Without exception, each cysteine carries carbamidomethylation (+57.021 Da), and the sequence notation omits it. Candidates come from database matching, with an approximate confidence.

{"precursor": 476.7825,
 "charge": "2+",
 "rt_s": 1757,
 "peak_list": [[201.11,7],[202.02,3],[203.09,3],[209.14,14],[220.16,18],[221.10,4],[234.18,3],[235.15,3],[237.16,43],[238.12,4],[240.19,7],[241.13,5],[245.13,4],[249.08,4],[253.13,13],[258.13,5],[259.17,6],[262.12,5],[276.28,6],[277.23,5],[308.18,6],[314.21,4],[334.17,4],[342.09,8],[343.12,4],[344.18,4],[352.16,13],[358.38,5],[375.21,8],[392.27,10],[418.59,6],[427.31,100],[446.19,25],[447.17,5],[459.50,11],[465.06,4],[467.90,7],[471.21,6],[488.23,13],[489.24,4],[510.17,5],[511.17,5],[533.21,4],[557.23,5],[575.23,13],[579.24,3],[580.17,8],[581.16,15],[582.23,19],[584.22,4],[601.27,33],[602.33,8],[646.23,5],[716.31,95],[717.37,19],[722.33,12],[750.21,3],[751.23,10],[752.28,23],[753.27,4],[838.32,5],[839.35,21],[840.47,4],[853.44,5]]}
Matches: {"VHDLLLSR": "99%"}
Chemical formula: C42H73N13O12
Precursor error: +0.3 ppm
Matched intensity: 51%
Protein match: Uncharacterized protein YaaN (yaaN, P37535)
Fragment matches: a(2) (209.14); b(2) (237.16); y(2) (262.12); b(3)-H2O (334.17); b(3) (352.16); y(3) (375.21); y(7)++ (427.31); b(4) (465.06); y(4)-NH3 (471.21); y(4) (488.23); y(4) isotope (489.24); y(5) (601.27); y(5) isotope (602.33); y(6) (716.31); y(6) isotope (717.37); y(7) (853.44)

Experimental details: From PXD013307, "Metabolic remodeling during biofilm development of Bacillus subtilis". The sample is from Bacillus subtilis subsp. subtilis NCIB 3610 = ATCC 6051 = DSM 10. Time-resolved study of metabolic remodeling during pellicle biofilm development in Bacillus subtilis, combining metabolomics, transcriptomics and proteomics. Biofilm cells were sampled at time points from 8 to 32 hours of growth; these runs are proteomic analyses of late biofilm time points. The sample: strain: NCIB 3610; material: pellicle biofilm cells; time: 32 h. The proteins underwent trypsin digestion. The spectra were recorded with HCD fragmentation. Fragment masses are of low resolution, good to about 0.5 m/z.